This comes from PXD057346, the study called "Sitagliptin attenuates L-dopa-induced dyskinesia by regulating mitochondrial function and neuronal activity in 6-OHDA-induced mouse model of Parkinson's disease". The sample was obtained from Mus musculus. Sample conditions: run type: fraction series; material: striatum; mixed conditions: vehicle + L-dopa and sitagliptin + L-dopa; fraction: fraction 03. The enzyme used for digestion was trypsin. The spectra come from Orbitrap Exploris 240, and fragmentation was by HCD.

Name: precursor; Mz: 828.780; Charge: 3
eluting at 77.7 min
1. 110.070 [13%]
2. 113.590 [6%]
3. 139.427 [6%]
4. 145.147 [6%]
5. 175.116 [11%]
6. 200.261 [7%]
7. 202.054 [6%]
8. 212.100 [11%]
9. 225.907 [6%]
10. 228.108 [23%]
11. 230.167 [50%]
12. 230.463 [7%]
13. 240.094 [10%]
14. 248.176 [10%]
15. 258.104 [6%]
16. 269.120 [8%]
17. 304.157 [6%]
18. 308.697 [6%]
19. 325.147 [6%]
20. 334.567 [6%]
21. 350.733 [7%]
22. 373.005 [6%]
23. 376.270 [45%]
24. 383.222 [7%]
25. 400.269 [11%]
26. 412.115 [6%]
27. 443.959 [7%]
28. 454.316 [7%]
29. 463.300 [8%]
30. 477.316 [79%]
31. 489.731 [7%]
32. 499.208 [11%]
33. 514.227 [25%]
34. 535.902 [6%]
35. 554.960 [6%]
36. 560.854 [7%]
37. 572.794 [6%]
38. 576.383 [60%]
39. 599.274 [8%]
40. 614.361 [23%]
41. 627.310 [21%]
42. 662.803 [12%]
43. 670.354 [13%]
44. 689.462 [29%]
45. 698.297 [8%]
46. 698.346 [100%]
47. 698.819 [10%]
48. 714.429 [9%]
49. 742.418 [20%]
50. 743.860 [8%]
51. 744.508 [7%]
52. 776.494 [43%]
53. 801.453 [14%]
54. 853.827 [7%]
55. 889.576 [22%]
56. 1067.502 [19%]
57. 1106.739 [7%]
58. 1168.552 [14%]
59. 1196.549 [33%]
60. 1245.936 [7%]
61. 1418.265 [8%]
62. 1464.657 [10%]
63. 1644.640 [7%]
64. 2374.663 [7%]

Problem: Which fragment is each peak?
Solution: 376.270 (y1 +K[TMT6plex]); 477.316 (y2 +T); 576.383 (y3 +V); 689.462 (y4 +L); 776.494 (y5 +S); 889.576 (y6 +L); 514.227 (b4); 627.310 (b5 +L); 698.346 (b6 +A); 1067.502 (b10); 1196.549 (b11 +E); 662.803 (b12 2+ +Q); 489.731 (b9-H2O 2+); 1464.657 (b14-H2O); 670.354 (a6); 1168.552 (a11); 212.100 (internal PN); 240.094 (internal EQ-H2O); 258.104 (internal EQ); 499.208 (internal PNSAE); 230.167 (intact tag)

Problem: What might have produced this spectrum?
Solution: {"RNQDLAPNSAEQASILSLVTK[TMT6plex]": 0.99}

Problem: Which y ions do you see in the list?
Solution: y1, y2, y3, y4, y5 and y6.